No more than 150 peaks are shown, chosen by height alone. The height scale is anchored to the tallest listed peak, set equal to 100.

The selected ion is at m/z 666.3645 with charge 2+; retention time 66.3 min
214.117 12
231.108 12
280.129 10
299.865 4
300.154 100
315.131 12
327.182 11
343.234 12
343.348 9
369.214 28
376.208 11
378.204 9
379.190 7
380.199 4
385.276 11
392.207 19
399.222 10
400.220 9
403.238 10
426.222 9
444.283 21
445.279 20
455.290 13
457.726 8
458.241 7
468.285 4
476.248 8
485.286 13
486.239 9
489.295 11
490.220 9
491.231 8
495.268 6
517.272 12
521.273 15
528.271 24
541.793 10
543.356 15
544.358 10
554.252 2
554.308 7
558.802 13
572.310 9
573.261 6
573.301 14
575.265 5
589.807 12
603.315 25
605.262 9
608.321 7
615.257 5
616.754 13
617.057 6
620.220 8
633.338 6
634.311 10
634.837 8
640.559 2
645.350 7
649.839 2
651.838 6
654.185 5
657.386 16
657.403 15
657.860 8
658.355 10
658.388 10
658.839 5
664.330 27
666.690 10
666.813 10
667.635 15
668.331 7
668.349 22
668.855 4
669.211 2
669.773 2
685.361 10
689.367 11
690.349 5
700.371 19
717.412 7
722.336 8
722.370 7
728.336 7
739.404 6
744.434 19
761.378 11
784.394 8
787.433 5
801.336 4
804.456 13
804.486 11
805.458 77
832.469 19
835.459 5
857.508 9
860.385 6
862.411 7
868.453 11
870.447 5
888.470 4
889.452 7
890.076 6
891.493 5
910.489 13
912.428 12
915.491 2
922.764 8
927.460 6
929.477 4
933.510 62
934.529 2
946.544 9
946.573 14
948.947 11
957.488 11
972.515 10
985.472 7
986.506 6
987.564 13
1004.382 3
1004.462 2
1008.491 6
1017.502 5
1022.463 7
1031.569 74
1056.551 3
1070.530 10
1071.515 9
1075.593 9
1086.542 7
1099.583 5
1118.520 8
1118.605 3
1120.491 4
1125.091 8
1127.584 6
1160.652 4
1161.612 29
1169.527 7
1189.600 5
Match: GIEVQ[Deamidated]FNVTPVK, probability 99%
PTMs: deamidation on Q5 | Monoisotopic mass: 1330.7133 Da | Intensity explained: 23% | Organism: Flavobacterium johnsoniae | Measured neutral mass: 1330.714 Da | Stretches of unproven order: G1-I2, V11-K12
Ion assignments: 300.15 is b3, 933.51 is y8, 1161.61 is y10, 528.27 is b5, 444.28 is y4, 657.39 is y6, 543.36 is y5, 804.46 is y7, 343.23 is y3, 544.36 is y5 13C, 658.36 is parent-NH3^2 13C, 399.22 is b4, 572.31 is y10-H2O^2, 657.86 is parent-NH3^2, 458.24 is y8-H2O^2, 1086.54 is b10, 870.45 is b8-H2O, 787.43 is y7-NH3, 915.49 is y8-H2O

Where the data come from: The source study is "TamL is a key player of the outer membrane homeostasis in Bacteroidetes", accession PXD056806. The biological source of the sample is Flavobacterium johnsoniae. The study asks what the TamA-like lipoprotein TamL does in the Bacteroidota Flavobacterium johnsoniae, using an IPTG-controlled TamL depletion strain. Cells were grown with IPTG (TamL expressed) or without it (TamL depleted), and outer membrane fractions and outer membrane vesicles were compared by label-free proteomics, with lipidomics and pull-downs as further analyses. Experimental condition: medium: CYE medium. The peptides result from digestion with trypsin. Measured on timsTOF Pro.